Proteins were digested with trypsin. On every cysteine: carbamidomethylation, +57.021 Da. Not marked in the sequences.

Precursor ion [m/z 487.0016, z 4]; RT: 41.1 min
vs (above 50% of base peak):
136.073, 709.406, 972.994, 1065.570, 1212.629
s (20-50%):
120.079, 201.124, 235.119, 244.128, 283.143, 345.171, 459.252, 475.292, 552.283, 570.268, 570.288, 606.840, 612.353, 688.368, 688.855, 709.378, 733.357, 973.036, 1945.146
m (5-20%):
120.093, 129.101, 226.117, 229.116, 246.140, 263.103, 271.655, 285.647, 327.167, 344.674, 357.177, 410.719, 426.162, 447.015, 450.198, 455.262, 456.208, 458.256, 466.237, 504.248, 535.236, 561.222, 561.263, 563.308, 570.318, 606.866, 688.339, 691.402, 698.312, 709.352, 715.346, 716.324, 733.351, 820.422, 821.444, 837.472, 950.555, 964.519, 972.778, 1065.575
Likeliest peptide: DKTPQYFDIQPHTNIK
Confidence: 99%
Close rivals: nothing close
Mods: none | Formula: C88H133N23O27 | Precursor mass error: +1.6 ppm | Intensity explained: 60% | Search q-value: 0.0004
Marked peaks: y4 = 475.292, y5 = 612.353, y6 = 709.406, y7 = 837.472, y8 = 950.555, y9 = 1065.570, y10 = 1212.629, b2 = 244.128, b3 = 345.171, b5 = 570.288, b5^2 = 285.647, b6 = 733.351, y1-H2O = 129.101, y4-NH3 = 458.256, y6-H2O = 691.402, y7-NH3 = 820.422, y7-NH3^2 = 410.719, b2-H2O = 226.117, b3-H2O = 327.167, b5-H2O = 552.283, b6-H2O = 715.346, b6-NH3 = 716.324, prec^2 = 972.994, internal PH = 235.119, internal FD = 263.103, internal DIQ = 357.177, internal KTPQ = 455.262, internal FDIQ = 504.248, imm F = 120.079, imm Y = 136.073